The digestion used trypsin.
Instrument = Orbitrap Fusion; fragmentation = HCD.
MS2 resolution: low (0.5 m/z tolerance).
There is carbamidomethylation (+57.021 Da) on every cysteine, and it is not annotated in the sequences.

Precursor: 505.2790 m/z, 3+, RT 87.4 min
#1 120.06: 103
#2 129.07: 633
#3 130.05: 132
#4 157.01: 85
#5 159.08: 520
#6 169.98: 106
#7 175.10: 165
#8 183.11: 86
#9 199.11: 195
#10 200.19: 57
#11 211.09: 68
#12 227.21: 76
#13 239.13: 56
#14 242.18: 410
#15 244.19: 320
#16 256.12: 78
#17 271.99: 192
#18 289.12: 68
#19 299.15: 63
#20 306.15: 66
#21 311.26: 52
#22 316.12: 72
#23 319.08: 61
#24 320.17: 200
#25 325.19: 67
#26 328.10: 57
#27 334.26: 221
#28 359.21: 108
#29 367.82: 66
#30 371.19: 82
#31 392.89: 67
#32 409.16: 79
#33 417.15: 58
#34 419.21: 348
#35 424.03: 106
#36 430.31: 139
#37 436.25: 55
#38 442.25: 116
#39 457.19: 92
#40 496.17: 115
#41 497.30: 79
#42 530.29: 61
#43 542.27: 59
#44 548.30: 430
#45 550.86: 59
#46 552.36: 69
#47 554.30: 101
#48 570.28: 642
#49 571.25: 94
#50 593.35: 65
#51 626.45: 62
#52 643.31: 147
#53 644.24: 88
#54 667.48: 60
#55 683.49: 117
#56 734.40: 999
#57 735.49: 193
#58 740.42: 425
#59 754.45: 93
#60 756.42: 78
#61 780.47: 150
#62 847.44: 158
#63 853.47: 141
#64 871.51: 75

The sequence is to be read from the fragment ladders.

Precursor (3+) at m/z 505.2790: neutral mass 1512.815 Da.

y series, C-terminal end first, starting from the mass of water plus a proton (19.018):
y1 175.10: +156.08 = R
y2 306.15: +131.05 = M
y3 419.21: +113.06 = L/I
y4 548.30: +129.09 = E
y5 734.40: +186.10 = W
y6 847.44: +113.04 = L/I
Gap from the last y ion to MH+: 666.38 = a gap, not read here

From a start of one proton (1.007), the b ions read from the N-terminal end:
b? 129.07: +128.06 = a gap (could be K/Q, or A + G, in either order)
b? 328.10: +199.03 = a gap (could be A + K/Q, in either order)
b? 457.19: +129.09 = E
b? 570.28: +113.09 = L/I
b? 667.48: +97.20 = P
b? 780.47: +112.99 = L/I

What the steps support is {128.06}{199.03}ELPLWELMR; they leave the rest open. Read L as L or I.

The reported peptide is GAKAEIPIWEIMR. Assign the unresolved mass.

128.06 Da is GA, whose residues add up to 128.059.
199.03 Da is KA, whose residues add up to 199.132.
Peptide mass: 1512.812 Da (calculated).

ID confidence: almost certain
Annotated peaks: 175.10 -> y1, 306.15 -> y2, 419.21 -> y3, 548.30 -> y4, 734.40 -> y5, 367.82 -> y5 2+, 847.44 -> y6, 129.07 -> b2, 328.10 -> b4, 457.19 -> b5, 570.28 -> b6, 667.48 -> b7, 334.26 -> b7 2+, 780.47 -> b8, 157.01 -> y1-H2O, 289.12 -> y2-NH3, 530.29 -> y4-H2O, 239.13 -> b3-H2O, 311.26 -> b4-NH3, 552.36 -> b6-H2O, 325.19 -> b7-H2O 2+, 159.08 -> immonium W, 571.25 -> b6 M+1, 735.49 -> y5 M+1